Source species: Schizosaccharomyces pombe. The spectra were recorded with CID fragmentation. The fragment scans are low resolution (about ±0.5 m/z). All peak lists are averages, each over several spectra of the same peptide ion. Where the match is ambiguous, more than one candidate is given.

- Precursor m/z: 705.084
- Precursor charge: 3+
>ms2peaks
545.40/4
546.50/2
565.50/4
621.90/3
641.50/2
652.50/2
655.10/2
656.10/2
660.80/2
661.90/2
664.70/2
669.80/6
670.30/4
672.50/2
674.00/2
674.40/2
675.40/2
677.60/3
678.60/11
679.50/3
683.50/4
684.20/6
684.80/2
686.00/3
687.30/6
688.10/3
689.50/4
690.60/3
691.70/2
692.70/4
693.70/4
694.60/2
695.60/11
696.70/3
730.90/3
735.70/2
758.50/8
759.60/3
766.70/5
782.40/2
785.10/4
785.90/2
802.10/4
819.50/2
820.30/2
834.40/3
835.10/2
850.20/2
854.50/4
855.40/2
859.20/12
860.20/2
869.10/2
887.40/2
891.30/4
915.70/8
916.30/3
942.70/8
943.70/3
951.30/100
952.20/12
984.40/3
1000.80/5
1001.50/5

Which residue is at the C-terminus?
It is lysine (K).

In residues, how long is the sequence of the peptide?
Residues: 21.

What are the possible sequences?
IVALNAAAFLKNEGGVVISVK (prob. 0.99)

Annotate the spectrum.
mz,ion
545.40,y5
758.50,y8
1001.50,y10
695.60,y13^2+
859.20,y17^2+
915.70,y18^2+
951.30,y19^2+
678.60,b13^2+
546.50,y5 13C
759.60,y8 13C

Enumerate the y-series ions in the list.
y5, y8, y10, y13, y17, y18 and y19.

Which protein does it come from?
rRNA 2'-O-methyltransferase fibrillarin (fib1, P35551), residues 233 to 253.

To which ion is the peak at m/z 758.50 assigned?
The ion y8 gives the peak at m/z 758.50; it corresponds to the last 8 residues (GGVVISVK), charge 1+.